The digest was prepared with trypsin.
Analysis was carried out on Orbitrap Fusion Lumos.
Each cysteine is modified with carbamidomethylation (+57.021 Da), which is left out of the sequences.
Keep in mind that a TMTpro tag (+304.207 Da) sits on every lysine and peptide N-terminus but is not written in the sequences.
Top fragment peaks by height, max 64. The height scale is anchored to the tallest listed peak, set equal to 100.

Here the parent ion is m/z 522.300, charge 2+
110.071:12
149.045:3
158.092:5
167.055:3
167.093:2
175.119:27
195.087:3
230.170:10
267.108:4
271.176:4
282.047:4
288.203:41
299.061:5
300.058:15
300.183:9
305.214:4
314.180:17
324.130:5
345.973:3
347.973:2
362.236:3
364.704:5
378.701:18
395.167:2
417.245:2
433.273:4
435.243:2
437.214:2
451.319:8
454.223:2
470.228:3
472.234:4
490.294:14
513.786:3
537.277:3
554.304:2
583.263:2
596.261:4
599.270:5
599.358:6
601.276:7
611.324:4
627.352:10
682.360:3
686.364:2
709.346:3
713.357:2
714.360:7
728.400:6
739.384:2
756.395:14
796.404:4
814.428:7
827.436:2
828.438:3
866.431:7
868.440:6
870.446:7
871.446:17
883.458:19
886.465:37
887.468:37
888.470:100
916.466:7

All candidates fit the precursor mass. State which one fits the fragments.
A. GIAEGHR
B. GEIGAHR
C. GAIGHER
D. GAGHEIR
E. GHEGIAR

The answer is D. Matches (b and y ions) = 4 for A, 4 for B, 6 for C, 14 for D and 4 for E.

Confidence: very high, 99%
Explained peaks:
imm H: 110.071
y1-NH3+: 158.092
y1+: 175.119
y2-NH3+: 271.176
y2+: 288.203
tag ion: 305.214
b4++: 314.180
int. GHE: 324.130
b1+: 362.236
b5++: 378.701
int. AGHE: 395.167
y3+: 417.245
b2+: 433.273
b6++: 435.243
int. GHEI: 437.214
b3+: 490.294
p-NH3++: 513.786
y4-NH3+: 537.277
y4+: 554.304
a4+: 599.358
y5+: 611.324
b4+: 627.352
y6+: 682.360
a5+: 728.400
b5+: 756.395